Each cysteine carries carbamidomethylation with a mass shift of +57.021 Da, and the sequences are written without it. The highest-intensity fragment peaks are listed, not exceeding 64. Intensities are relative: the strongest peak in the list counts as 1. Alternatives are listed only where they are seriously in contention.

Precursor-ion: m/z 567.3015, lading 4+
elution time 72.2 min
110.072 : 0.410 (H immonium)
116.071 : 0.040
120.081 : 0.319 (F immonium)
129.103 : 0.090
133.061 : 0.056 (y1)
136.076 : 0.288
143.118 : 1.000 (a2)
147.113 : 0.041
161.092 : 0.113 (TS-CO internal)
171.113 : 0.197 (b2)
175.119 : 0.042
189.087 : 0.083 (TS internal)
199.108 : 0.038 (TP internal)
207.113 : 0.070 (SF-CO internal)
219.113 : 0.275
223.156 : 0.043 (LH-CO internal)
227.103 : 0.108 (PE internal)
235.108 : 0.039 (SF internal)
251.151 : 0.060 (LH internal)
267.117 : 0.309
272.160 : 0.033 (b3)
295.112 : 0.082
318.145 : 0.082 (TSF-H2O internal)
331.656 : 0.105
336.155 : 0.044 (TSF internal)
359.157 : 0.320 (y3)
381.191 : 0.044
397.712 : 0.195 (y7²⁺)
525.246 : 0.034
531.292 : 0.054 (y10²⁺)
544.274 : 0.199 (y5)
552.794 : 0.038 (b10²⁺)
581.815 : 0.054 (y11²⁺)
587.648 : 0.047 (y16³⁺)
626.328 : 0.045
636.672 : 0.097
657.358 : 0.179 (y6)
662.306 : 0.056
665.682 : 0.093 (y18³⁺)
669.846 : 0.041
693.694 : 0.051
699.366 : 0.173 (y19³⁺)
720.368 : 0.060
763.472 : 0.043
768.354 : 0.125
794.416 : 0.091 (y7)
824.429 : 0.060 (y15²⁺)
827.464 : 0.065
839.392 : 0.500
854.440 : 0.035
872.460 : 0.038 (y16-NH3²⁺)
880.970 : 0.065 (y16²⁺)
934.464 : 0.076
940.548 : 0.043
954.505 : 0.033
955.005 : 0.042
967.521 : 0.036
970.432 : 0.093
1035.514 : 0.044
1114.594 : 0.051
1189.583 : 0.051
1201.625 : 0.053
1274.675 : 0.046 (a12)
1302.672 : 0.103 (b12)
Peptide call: GITSFLVDRDTPGLHIGKPEN [firm, 99%]
Mods: none
Monoisotopic mass: 2265.1753 Da
Share of listed intensity explained: 60%
Cleavages seen: 12 of 20
From protein: Short/branched chain specific acyl-CoA dehydrogenase, mitochondrial (ACADSB, P45954)
Taxon: Homo sapiens
Observed mass: 2265.177 Da

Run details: The sample derives from Homo sapiens. Recorded for this sample: material: bladder tissue; method: LC-MS/MS, Q Exactive HF. The fragmentation method was HCD.